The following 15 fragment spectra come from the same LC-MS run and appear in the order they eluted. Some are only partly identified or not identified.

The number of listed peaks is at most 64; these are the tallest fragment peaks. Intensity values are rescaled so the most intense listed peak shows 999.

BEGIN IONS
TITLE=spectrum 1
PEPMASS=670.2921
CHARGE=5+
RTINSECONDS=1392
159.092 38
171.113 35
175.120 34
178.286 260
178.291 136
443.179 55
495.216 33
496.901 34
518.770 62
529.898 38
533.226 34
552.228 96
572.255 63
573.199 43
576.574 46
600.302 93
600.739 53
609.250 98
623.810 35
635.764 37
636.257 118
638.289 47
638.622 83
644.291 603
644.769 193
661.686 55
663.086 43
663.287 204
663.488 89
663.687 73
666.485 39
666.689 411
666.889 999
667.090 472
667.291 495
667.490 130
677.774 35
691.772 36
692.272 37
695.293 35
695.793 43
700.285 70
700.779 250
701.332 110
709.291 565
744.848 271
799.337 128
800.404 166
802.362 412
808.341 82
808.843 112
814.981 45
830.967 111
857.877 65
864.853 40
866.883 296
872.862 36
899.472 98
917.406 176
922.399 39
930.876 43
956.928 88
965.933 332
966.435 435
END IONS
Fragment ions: y1 (175.120), y7 (800.404), y8 (899.472), y9++ (518.770), y10++ (600.302), y12++ (701.332), y13++ (744.848), y13+++ (496.901), y14++ (802.362), y15++ (866.883), y16++ (917.406), y17++ (965.933), y17+++ (644.291), b5 (573.199), b9++ (552.228), b10++ (609.250), b11++ (644.769), b12++ (709.291), b14++ (808.341), b15++ (872.862), y15-H2O++ (857.877), y17-H2O++ (956.928), b10-NH3++ (600.739), b11-H2O++ (635.764), b11-NH3++ (636.257), b12-H2O++ (700.285), b12-NH3++ (700.779), b14-H2O++ (799.337), precursor-H2O^5 (666.689), precursor-NH3^5 (666.889), internal PTED (443.179), immonium W (159.092), precursor-NH3^5 M+1 (667.090), precursor-NH3^5 M+2 (667.291), precursor-NH3^5 M+3 (667.490), b14++ M+1 (808.843), y17++ M+1 (966.435)
Rank 1: M[Oxidation]AE[Dehydrated]ENKWTDNAEPTEDSSDYHVTTSQHAR
Certainty: 0.30
Could also be: M[Oxidation]AEE[Dehydrated]NKWTDNAEPTEDSSDYHVTTSQHAR (prob. 0.30); M[Oxidation]AEENKWTD[Dehydrated]NAEPTEDSSDYHVTTSQHAR (prob. 0.15); M[Oxidation]AEENKWT[Dehydrated]DNAEPTEDSSDYHVTTSQHAR (prob. 0.10)
The peaks do not settle the modification site.
From protein: Translation initiation factor IF-2 (infB, P0A706)
Position in protein: 209-237
Measured neutral mass: 3346.424 Da

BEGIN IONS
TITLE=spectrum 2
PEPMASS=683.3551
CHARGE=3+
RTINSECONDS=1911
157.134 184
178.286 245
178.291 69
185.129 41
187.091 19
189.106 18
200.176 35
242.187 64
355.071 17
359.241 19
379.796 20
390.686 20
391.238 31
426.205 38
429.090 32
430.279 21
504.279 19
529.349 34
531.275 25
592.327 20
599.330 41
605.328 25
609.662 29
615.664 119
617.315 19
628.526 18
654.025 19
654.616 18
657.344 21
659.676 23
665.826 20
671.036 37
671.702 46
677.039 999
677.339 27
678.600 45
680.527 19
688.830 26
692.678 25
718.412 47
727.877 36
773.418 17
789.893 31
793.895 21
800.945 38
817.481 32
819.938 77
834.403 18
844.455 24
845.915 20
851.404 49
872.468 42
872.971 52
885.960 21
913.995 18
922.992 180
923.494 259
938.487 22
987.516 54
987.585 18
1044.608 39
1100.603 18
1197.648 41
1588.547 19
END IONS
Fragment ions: y3 (359.241), y4 (430.279), y5 (529.349), y9 (987.516), y10 (1100.603), y11 (1197.648), y11++ (599.330), y19+++ (659.676), b8++ (390.686), b9 (851.404), b9++ (426.205), b11++ (531.275), b14++ (688.830)
Rank 1: AGKEEAHGAPLGEEE[Methyl]VALAR
Certainty: 0.30
Could also be: anything else (prob. 0.70)
Measured neutral mass: 2047.043 Da

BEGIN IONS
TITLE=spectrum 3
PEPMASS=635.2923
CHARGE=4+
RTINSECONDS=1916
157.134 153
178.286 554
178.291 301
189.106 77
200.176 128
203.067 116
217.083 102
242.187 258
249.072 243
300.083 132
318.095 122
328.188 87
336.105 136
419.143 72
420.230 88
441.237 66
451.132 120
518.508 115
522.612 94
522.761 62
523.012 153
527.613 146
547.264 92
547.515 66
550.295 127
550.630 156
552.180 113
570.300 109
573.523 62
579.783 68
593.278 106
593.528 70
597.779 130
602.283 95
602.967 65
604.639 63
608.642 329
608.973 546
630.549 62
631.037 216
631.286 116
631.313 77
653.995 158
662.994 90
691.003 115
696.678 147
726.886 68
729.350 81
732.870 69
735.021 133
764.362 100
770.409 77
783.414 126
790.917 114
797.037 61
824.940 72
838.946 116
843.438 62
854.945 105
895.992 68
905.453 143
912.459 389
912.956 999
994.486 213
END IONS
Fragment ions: y2 (249.072), y3 (336.105), y4 (451.132), y5 (552.180), b3 (441.237), b5++ (328.188), b15++ (783.414), b15+++ (522.612), b16++ (854.945), b16+++ (570.300), b17++ (912.459), b17+++ (608.642), b18+++ (662.994), b19+++ (696.678), b20+++ (735.021), y3-H2O (318.095), precursor-NH3++++ (631.037), internal TDSD (419.143), b17+++ M+1 (608.973), precursor-NH3++++ M+1 (631.286)
Rank 1: RFHTLSGGKPQVEGAE[Methyl]DYTDSDD
Certainty: 0.30
Could also be: anything else (prob. 0.70)
Measured neutral mass: 2537.140 Da

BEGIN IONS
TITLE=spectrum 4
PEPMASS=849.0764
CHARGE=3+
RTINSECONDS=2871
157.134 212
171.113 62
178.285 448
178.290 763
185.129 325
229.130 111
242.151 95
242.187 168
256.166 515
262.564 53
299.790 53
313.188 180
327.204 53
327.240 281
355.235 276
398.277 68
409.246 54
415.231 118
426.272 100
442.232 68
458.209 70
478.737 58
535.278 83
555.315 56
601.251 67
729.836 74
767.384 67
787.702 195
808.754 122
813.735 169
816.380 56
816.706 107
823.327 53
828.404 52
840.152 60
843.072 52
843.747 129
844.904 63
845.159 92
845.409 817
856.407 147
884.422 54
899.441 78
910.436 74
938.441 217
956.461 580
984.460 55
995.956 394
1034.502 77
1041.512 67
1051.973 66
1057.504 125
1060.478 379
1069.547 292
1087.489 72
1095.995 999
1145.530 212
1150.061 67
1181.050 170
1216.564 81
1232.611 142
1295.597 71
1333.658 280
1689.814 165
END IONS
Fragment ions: y3 (409.246), y8 (828.404), y9 (899.441), y10 (956.461), y10++ (478.737), y11 (1069.547), y11++ (535.278), y12 (1232.611), y13 (1333.658), y16 (1689.814), y16++ (845.409), y18++ (938.441), y19++ (995.956), y20++ (1060.478), y21++ (1095.995), y22++ (1145.530), y23++ (1181.050), y23+++ (787.702), y24++ (1216.564), b2 (185.129), b3 (256.166), b4 (355.235), b5 (426.272), b6 (555.315), b9 (856.407), y20-NH3++ (1051.973), y21-NH3++ (1087.489), b13-H2O (1295.597), a2 (157.134), a4 (327.240), a5 (398.277), precursor-H2O+++ (843.072), internal AV (171.113), internal AAV (242.151), internal AAVA (313.188), internal PC[Carbamidomethyl]VT (458.209)
Rank 1: IAAVAEDGEPC[Carbamidomethyl]VTYIGAD[Dehydrated]GAGHYVK
Certainty: 0.80
Could also be: anything else (prob. 0.20)
Measured neutral mass: 2544.207 Da

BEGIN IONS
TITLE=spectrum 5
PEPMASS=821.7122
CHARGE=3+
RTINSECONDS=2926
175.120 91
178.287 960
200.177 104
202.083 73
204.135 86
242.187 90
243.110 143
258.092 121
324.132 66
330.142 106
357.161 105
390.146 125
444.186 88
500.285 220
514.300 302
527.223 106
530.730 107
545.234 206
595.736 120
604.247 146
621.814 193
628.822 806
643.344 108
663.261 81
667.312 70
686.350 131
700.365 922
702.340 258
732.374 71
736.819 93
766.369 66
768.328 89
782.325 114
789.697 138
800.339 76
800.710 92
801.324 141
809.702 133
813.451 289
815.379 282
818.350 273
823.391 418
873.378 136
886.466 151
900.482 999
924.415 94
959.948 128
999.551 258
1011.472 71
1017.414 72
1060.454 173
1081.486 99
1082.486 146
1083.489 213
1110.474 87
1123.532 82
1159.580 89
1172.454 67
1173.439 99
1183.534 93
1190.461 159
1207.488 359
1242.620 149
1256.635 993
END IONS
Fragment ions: y1 (175.120), y4 (514.300), y5 (643.344), y6 (700.365), y7 (813.451), y8 (900.482), y9 (999.551), y10 (1159.580), y11 (1256.635), y11++ (628.822), y12++ (702.340), y13++ (766.369), y14++ (823.391), y16++ (959.948), b2 (202.083), b3 (330.142), b4 (444.186), b5 (545.234), b7 (818.350), b9 (1060.454), b10 (1207.488), b5-H2O (527.223), b7-H2O (800.339), b7-NH3 (801.324), b10-NH3 (1190.461), internal NQ (243.110), internal PC[Carbamidomethyl] (258.092), internal PC[Carbamidomethyl]V (357.161), internal NQM[Oxidation] (390.146)
Rank 1: SNQNTC[Carbamidomethyl]INQM[Oxidation]PC[Carbamidomethyl]VSLGEPVE[Methyl]R
Certainty: 0.45
Could also be: SNQNTC[Carbamidomethyl]INQM[Oxidation]PC[Carbamidomethyl]VSLGE[Methyl]PVER (prob. 0.45)
The peaks do not settle the modification site.
From protein: DNA-directed RNA polymerase subunit beta (rpoB, P0A8V4)
Position in protein: 759-779
Measured neutral mass: 2462.115 Da

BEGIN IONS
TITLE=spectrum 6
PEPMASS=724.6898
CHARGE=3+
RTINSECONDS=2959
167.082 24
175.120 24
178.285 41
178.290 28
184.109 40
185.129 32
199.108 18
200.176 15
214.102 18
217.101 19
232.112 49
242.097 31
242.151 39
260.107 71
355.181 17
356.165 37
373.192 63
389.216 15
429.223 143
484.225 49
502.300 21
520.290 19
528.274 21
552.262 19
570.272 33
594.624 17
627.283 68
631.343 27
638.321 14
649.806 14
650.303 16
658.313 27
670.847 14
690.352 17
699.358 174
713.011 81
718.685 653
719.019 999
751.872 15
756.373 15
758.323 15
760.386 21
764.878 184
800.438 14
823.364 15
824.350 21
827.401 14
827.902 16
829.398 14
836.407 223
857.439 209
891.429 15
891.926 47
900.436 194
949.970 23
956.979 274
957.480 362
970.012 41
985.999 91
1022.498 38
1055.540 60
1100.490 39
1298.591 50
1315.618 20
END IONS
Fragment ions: y1 (175.120), y3 (389.216), y4 (502.300), y5 (631.343), y6 (760.386), y7 (857.439), y7++ (429.223), y9 (1055.540), y9++ (528.274), y11++ (670.847), y12++ (699.358), y13++ (764.878), y14++ (836.407), y15++ (900.436), y16++ (956.979), y16+++ (638.321), y17++ (1022.498), b2 (260.107), b3 (373.192), b11 (1315.618), b11++ (658.313), y12-H2O++ (690.352), y14-H2O++ (827.401), y15-H2O++ (891.429), y15-NH3++ (891.926), b2-H2O (242.097), b3-H2O (355.181), b3-NH3 (356.165), b4-NH3 (484.225), b5-NH3 (627.283), b6-NH3 (758.323), b9-NH3 (1100.490), b11-NH3 (1298.591), b11-NH3++ (649.806), a2 (232.112), precursor-H2O+++ (718.685), precursor-NH3+++ (719.019), internal LA (185.129), internal PT (199.108), internal LQ (242.151), b11-NH3++ M+1 (650.303), y14-H2O++ M+1 (827.902), y16++ M+1 (957.480)
Rank 1: QMLQE[Methyl]MGREPTPEELAE[Methyl]R
Certainty: 0.90
Could also be: none
Mods: methylation on E5 and methylation on E17
Elemental formula: C90H150N26O32S2
Precursor mass error: +5.7 ppm
From protein: RNA polymerase sigma factor RpoD (rpoD, P00579)
Position in protein: 469-486
Measured neutral mass: 2171.048 Da

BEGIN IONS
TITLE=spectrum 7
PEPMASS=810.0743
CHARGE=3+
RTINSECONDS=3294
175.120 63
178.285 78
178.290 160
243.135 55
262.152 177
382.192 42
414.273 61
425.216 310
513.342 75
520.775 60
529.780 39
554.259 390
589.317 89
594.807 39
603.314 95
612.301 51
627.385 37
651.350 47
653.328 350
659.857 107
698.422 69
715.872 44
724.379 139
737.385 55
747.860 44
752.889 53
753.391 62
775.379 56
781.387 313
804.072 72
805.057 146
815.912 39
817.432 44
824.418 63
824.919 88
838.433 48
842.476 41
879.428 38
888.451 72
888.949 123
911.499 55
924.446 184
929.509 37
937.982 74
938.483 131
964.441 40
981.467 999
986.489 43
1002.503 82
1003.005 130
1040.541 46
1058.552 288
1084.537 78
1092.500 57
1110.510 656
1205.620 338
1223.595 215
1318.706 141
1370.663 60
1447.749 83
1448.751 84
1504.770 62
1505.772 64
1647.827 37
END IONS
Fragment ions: none made
Rank 1: no peptide assigned
Measured neutral mass: 2427.201 Da

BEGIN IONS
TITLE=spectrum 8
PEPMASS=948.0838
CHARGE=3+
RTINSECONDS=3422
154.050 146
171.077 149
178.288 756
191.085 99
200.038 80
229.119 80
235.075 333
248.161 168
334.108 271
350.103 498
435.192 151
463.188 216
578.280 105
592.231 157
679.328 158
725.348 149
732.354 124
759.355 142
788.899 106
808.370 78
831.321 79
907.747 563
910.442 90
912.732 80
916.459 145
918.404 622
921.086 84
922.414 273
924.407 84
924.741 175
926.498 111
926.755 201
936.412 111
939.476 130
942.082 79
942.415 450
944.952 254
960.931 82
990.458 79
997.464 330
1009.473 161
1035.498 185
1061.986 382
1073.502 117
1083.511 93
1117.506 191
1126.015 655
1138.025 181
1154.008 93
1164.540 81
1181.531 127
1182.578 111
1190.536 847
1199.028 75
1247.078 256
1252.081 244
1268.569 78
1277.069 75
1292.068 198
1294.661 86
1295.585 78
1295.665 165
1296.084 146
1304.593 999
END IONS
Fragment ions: y2 (248.161), y5 (578.280), y6 (679.328), y7 (808.370), y8 (922.414), y9 (1035.498), y10 (1164.540), y12++ (725.348), y15++ (910.442), y16++ (997.464), y17++ (1061.986), y18++ (1126.015), y19++ (1190.536), y20++ (1247.078), y21++ (1304.593), b2 (235.075), b3 (350.103), b4 (463.188), b5 (592.231), b15++ (960.931), y18-NH3++ (1117.506), y19-H2O++ (1181.531), y21-H2O++ (1295.585), y21-NH3++ (1296.084), b2-CH4SO (171.077), b7-H2O (831.321), a4 (435.192), precursor-CH4SO+++ (926.755), precursor-H2O+++ (942.082), precursor-NH3+++ (942.415), internal DL (229.119)
Rank 1: SM[Oxidation]DLEQEC[Propionamide]EQLREELNETNSETK
Certainty: 0.90
Could also be: none
Mods: oxidation on M2 and propionamide on C8
Elemental formula: C112H184N32O50S2
Precursor mass error: +0.5 ppm
From protein: DNA-directed RNA polymerase subunit beta' (rpoC, P0A8T8)
Position in protein: 191-213
Measured neutral mass: 2841.230 Da

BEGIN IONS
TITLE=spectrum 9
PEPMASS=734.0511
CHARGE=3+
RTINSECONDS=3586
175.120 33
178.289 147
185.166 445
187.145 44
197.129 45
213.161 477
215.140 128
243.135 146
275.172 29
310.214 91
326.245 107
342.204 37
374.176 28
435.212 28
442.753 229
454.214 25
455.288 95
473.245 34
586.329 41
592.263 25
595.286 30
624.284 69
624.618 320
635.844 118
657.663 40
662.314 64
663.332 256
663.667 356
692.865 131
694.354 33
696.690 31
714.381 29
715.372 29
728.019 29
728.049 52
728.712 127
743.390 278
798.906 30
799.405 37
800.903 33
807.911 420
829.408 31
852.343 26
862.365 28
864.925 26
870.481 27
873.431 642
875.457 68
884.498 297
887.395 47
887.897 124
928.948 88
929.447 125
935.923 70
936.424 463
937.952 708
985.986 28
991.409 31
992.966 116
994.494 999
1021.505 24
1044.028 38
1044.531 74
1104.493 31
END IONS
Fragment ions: y1 (175.120), y7 (884.498), y7++ (442.753), y11++ (635.844), y12++ (692.865), y13++ (743.390), y14++ (807.911), y15++ (873.431), y16++ (937.952), y17++ (994.494), y17+++ (663.332), y18++ (1044.028), b2 (213.161), b3 (326.245), b4 (455.288), b5 (586.329), b6 (715.372), y14-H2O++ (798.906), y14-NH3++ (799.405), y15-NH3++ (864.925), y16-H2O++ (928.948), y16-NH3++ (929.447), y17-NH3++ (985.986), a2 (185.166), precursor-H2O+++ (728.049), internal TI-CO (187.145), internal TI-H2O (197.129), internal TI (215.140), internal IE (243.135), internal VIE (342.204), internal IEM (374.176), internal VIEM (473.245), y17+++ M+1 (663.667), y18++ M+1 (1044.531)
Rank 1: LVIEMETNGTIDPE[Methyl]EAIRR
Certainty: 0.35
Could also be: LVIEMETNGTIDPEE[Methyl]AIRR (prob. 0.35); LVIEMETNGTIDPEEAIR[Methyl]R (prob. 0.15); anything else (prob. 0.15)
The peaks do not settle the modification site.
From protein: DNA-directed RNA polymerase subunit alpha (rpoA, P0A7Z6)
Position in protein: 201-219
Measured neutral mass: 2199.131 Da

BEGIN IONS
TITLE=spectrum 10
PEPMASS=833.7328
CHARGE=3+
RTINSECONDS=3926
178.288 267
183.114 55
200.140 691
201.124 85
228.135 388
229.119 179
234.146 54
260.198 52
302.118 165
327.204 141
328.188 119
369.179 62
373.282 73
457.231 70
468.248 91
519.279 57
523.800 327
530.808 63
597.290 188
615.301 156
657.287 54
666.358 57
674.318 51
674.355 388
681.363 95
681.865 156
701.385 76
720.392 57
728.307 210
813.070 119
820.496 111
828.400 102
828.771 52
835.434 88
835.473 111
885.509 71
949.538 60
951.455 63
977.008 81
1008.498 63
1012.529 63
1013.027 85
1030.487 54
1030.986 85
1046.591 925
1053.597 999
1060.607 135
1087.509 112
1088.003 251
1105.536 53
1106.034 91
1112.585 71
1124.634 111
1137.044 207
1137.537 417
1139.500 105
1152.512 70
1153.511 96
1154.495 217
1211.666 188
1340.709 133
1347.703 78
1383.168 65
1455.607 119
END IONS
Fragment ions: y2 (260.198), y3 (373.282), y7 (820.496), y8 (949.538), y9 (1046.591), y9++ (523.800), y12 (1347.703), y12++ (674.355), b2 (228.135), b3 (327.204), b10 (1152.512), a2 (200.140), internal PGM[Oxidation] (302.118), internal IVD (328.188), internal PESFNV (674.318), b10 M+1 (1153.511)
Rank 1: NIVDGNHQME[Methyl]PGM[Oxidation]PESFNVLLK
Certainty: 0.20
Could also be: NIVD[Methyl]GNHQMEPGM[Oxidation]PESFNVLLK (prob. 0.10); NIVDGNHQME[Methyl]P[Oxidation]GMPESFNVLLK (prob. 0.05); anything else (prob. 0.65)
The peaks do not settle the modification site.
Measured neutral mass: 2498.177 Da

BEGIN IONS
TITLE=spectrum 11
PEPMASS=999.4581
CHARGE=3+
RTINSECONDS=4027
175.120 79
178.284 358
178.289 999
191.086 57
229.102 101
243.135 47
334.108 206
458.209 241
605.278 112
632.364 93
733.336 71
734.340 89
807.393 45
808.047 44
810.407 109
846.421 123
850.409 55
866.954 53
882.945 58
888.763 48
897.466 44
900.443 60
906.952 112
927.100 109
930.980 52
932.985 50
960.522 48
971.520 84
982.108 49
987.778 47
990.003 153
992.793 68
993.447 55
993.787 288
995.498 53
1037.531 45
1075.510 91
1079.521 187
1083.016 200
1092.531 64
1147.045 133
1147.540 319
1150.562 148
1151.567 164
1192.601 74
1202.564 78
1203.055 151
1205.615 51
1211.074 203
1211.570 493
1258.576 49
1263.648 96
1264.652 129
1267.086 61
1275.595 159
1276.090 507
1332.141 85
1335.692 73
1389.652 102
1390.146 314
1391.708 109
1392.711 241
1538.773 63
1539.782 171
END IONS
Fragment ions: y1 (175.120), y9 (1092.531), y10 (1205.615), y13++ (810.407), y14++ (866.954), y15++ (930.980), y16++ (995.498), y17++ (1075.510), y18++ (1147.045), y19++ (1211.074), y20++ (1275.595), y21++ (1332.141), y22++ (1389.652), b3 (334.108), y19-NH3++ (1202.564), y20-NH3++ (1267.086), a2 (191.086), precursor-NH3+++ (993.787), y18++ M+1 (1147.540), y19-NH3++ M+1 (1203.055), y19++ M+1 (1211.570), y22++ M+1 (1390.146)
Rank 1: SMDLEQE[Methyl]C[Carbamidomethyl]EQLREELNE[Methyl]TNSETKR
Certainty: 0.40
Could also be: SMDLEQE[Methyl]C[Carbamidomethyl]EQLREELNETNSE[Methyl]TKR (prob. 0.40); SMDLEQE[Methyl]C[Carbamidomethyl]EQLREELNETNSETK[Methyl]R (prob. 0.05); anything else (prob. 0.15)
The peaks do not settle the modification site.
Measured neutral mass: 2995.352 Da

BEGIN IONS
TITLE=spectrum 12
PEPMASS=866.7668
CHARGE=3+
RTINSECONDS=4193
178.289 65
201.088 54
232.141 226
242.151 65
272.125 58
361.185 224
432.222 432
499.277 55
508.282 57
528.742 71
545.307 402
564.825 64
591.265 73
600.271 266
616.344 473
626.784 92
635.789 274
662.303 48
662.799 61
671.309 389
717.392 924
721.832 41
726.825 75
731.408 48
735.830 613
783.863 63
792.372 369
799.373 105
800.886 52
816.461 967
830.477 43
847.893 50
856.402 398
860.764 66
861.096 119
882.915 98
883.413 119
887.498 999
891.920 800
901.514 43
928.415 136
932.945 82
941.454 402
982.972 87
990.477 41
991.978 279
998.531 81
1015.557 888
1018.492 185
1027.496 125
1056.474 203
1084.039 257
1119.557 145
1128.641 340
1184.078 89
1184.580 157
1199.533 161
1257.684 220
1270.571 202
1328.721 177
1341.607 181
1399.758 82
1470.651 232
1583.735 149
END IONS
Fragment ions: y2 (232.141), y3 (361.185), y4 (432.222), y5 (545.307), y6 (616.344), y7 (717.392), y8 (816.461), y9 (887.498), y10 (1015.557), y10++ (508.282), y11 (1128.641), y11++ (564.825), y12 (1257.684), y13 (1328.721), y14 (1399.758), b5 (671.309), b6 (799.373), b7 (928.415), b8 (1056.474), b8++ (528.742), b9 (1199.533), b9++ (600.271), b10 (1270.571), b10++ (635.789), b11 (1341.607), b12 (1470.651), b12++ (735.830), b13 (1583.735), b13++ (792.372), b14++ (856.402), b15++ (891.920), b16++ (941.454), b17++ (991.978), b18++ (1027.496), b19++ (1084.039), b20++ (1119.557), b21++ (1184.078), y10-NH3 (998.531), y10-H2O++ (499.277), b9-H2O++ (591.265), b10-H2O++ (626.784), b11-H2O++ (662.303), b11-NH3++ (662.799), b12-H2O++ (726.825), b13-NH3++ (783.863), b14-NH3++ (847.893), b15-H2O++ (882.915), b15-NH3++ (883.413), b16-NH3++ (932.945), b17-H2O++ (982.972), b18-H2O++ (1018.492), precursor-H2O+++ (860.764), precursor-NH3+++ (861.096), internal AE (201.088), internal LQ (242.151), internal QE[Methyl] (272.125), b21++ M+1 (1184.580)
Rank 1: ERQEQQEQE[Methyl]AAELQAVTAIAEGR
Certainty: 0.90
Could also be: none
Mods: methylation on E9
Elemental formula: C106H176N34O42
Precursor mass error: +4.0 ppm
From protein: DNA-directed RNA polymerase subunit omega (rpoZ, P0A802)
Position in protein: 68-90
Measured neutral mass: 2597.279 Da

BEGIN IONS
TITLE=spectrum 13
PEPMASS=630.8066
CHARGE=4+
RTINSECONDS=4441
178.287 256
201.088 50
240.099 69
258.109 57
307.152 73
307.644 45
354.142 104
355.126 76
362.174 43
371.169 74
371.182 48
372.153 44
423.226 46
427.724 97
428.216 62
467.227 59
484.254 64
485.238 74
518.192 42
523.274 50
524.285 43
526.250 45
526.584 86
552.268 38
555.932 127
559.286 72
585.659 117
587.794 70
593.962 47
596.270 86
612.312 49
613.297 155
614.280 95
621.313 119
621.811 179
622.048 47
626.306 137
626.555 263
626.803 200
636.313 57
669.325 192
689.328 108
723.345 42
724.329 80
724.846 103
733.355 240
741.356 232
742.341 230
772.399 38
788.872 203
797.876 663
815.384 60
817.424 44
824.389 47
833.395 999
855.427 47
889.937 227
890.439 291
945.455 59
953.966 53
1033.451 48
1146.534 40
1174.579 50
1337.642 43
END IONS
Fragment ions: y3 (423.226), y4 (552.268), y5 (689.328), y6 (817.424), y9 (1174.579), y9++ (587.794), y10 (1337.642), y10++ (669.325), y11++ (733.355), y12++ (797.876), y13++ (833.395), y13+++ (555.932), y14++ (889.937), y15++ (953.966), y15+++ (636.313), b3 (372.153), b4 (485.238), b5 (614.280), b6 (742.341), b7 (855.427), y11-NH3++ (724.846), y12-H2O++ (788.872), y13-H2O++ (824.389), y15-NH3++ (945.455), b3-H2O (354.142), b3-NH3 (355.126), b4-H2O (467.227), b5-H2O (596.270), b6-H2O (724.329), precursor-H2O++++ (626.306), precursor-NH3++++ (626.555), internal AE (201.088), internal EQ-H2O (240.099), internal EQ (258.109), precursor-NH3++++ M+1 (626.803), y14++ M+1 (890.439)
Rank 1: QN[Deamidated]QLEQLAEQYDELKHEFEK
Certainty: 0.35
Could also be: Q[Deamidated]NQLEQLAEQYDELKHEFEK (prob. 0.30); QNQLEQLAEQYDELKHEFEK picked at isotope +1 (prob. 0.25); QNQ[Deamidated]LEQLAEQYDELKHEFEK (prob. 0.05)
From protein: DNA-directed RNA polymerase subunit beta (rpoB, P0A8V4)
Position in protein: 1008-1027
Measured neutral mass: 2519.197 Da

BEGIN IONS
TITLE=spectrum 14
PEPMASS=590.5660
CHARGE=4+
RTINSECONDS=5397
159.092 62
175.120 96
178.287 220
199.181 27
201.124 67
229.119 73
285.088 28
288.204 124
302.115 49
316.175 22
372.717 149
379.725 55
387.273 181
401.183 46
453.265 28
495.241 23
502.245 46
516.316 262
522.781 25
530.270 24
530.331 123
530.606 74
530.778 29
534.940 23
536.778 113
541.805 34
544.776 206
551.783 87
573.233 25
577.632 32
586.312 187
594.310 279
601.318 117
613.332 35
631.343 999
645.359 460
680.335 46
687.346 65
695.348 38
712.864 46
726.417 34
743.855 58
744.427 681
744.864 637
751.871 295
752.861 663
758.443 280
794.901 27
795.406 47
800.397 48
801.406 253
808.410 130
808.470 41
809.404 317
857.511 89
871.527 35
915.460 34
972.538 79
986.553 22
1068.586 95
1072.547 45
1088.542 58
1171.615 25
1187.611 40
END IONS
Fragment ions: y1 (175.120), y2 (288.204), y3 (387.273), y4 (516.316), y5 (631.343), y5++ (316.175), y6 (744.427), y6++ (372.717), y7 (857.511), y8 (986.553), b8++ (495.241), b9 (1088.542), b9++ (544.776), b10 (1187.611), b10++ (594.310), b11++ (687.346), b12++ (751.871), b13++ (808.410), y5-H2O (613.332), y6-H2O (726.417), precursor-NH3++++ (586.312), internal VE-CO (201.124), internal VE (229.119), immonium W (159.092)
Rank 1: KM[Oxidation]VEREEAVVWD[Methyl]ILDEVIR
Certainty: 0.70
Could also be: KM[Oxidation]VEREEAVVWDILDE[Methyl]VIR (prob. 0.15); anything else (prob. 0.15)
The peaks do not settle the modification site.
From protein: DNA-directed RNA polymerase subunit beta' (rpoC, P0A8T8)
Position in protein: 399-417
Measured neutral mass: 2358.235 Da

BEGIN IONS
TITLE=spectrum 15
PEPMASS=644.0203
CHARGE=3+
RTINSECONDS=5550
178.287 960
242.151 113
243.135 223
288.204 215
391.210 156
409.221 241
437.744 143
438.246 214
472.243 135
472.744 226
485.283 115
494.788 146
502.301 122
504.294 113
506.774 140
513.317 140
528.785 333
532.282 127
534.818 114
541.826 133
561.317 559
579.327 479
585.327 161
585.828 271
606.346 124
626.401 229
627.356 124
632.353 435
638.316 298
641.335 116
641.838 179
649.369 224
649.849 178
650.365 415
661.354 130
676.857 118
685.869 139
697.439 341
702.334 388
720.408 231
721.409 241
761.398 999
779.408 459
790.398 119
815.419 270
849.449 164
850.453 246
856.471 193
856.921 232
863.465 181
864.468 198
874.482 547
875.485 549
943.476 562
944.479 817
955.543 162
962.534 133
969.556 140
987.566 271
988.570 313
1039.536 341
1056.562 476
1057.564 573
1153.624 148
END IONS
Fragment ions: y3 (391.210), y4 (504.294), y5 (561.317), y6 (632.353), y7 (761.398), y8 (874.482), y8++ (437.744), y9 (987.566), b6 (702.334), b7 (815.419), b8 (943.476), b8++ (472.243), b9 (1056.562), b9++ (528.785), b10++ (585.327), b11++ (649.849), y8-H2O (856.471), y9-H2O (969.556), y9-H2O++ (485.283), y11-NH3++ (606.346), b9-NH3 (1039.536), b11-NH3++ (641.335), b12-NH3++ (676.857), internal AGL (242.151), b11-NH3++ M+1 (641.838), y8 M+1 (875.485), y9 M+1 (988.570), b9 M+1 (1057.564)
Rank 1: KDLSEELQILEAGLFS[Dehydrated]R
Certainty: 0.75
Could also be: KDLSEELQILE[Dehydrated]AGLFSR (prob. 0.10); anything else (prob. 0.15)
The peaks do not settle the modification site.
From protein: DNA-directed RNA polymerase subunit beta (rpoB, P0A8V4)
Position in protein: 958-974
Measured neutral mass: 1929.039 Da

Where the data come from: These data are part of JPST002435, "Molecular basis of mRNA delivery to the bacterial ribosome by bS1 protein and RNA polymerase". Species sampled: Escherichia coli. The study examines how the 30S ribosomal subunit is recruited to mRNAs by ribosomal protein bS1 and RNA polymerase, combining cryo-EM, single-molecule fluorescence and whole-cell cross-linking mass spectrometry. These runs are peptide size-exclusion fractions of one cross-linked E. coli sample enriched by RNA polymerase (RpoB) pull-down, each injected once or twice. Sample conditions: fraction: peptide SEC fraction 8. The peptides result from digestion with trypsin. Setup: Orbitrap Fusion Lumos, HCD.